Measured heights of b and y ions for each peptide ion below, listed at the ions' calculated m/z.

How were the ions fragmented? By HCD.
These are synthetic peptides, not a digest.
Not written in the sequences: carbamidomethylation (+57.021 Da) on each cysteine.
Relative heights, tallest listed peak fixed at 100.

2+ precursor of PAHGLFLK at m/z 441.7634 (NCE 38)
147.113	100	y1
169.097	15	b2
260.197	26	y2
357.719	8	y6 2+
363.178	8	b4
407.265	7	y3
476.262	14	b5
577.371	10	y5
623.330	8	b6
714.430	6	y6

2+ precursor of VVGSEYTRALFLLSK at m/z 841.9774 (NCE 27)
147.113	32	y1
199.144	16	b2
234.145	100	y2
256.166	4	b3
347.229	62	y3
460.313	37	y4
472.240	5	b5
482.248	4	b9 2+
538.790	18	b10 2+
607.381	21	y5
612.325	39	b11 2+
668.867	32	b12 2+
714.398	8	y12 2+
720.465	4	y6
725.409	9	b13 2+
742.909	58	y13 2+
768.925	4	b14 2+
792.443	36	y14 2+
892.452	4	b8
963.489	8	b9
1048.651	10	y9
1076.573	37	b10
1211.715	8	y10
1223.642	53	b11
1336.726	60	b12
1449.810	58	b13
1484.811	17	y13
1536.842	16	b14

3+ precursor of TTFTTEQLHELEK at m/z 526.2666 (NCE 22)
147.113	1	y1
203.103	17	b2
276.155	1	y2
350.171	1	b3
448.745	1	y7 2+
451.219	1	b4
513.267	1	y8 2+
518.282	1	y4
563.791	8	y9 2+
614.314	23	y10 2+
655.341	2	y5
687.849	100	y11 2+
738.372	9	y12 2+
768.425	1	y6
896.484	1	y7
1025.526	1	y8
1126.574	1	y9

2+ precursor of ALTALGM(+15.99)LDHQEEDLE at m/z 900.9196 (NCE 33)
148.060	40	y1
185.128	96	b2
261.145	44	y2
286.176	100	b3
357.213	77	b4
376.171	3	y3
470.297	15	b5
505.214	2	y4
507.704	1	y8 2+
527.319	6	b6
648.816	2	b12 2+
674.354	4	b7
713.338	1	b13 2+
770.851	2	b14 2+
787.438	1	b8
899.374	14	y7
902.465	2	b9
1014.401	11	y8
1039.524	4	b10
1127.485	5	y9
1167.583	4	b11
1274.521	5	y10
1296.625	7	b12
1331.542	22	y11
1425.668	5	b13
1444.626	8	y12
1515.663	4	y13
1540.695	15	b14
1616.711	2	y14

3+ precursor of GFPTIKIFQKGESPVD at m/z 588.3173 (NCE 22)
134.045	25	y1
205.097	18	b2
233.113	3	y2
330.166	4	y3
516.282	4	b5
560.288	8	y10 2+
680.877	3	y12 2+
717.393	12	b13 2+
731.401	8	y13 2+
765.919	3	b14 2+
779.927	100	y14 2+
815.454	21	b15 2+
853.462	2	y15 2+
859.416	2	y8

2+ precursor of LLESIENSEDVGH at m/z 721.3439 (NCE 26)
156.077	11	y1
213.098	24	y2
227.175	78	b2
312.167	9	y3
356.218	26	b3
427.194	13	y4
443.250	25	b4
443.680	2	y8 2+
500.223	3	y9 2+
543.739	3	y10 2+
556.236	11	y5
556.334	8	b5
608.260	19	y11 2+
643.268	26	y6
664.802	12	y12 2+
685.377	6	b6
757.311	47	y7
799.420	2	b7
886.354	100	y8
999.438	33	y9
1015.494	1	b9
1086.470	67	y10
1130.521	2	b10
1215.512	68	y11
1229.590	2	b11
1286.611	1	b12
1328.596	4	y12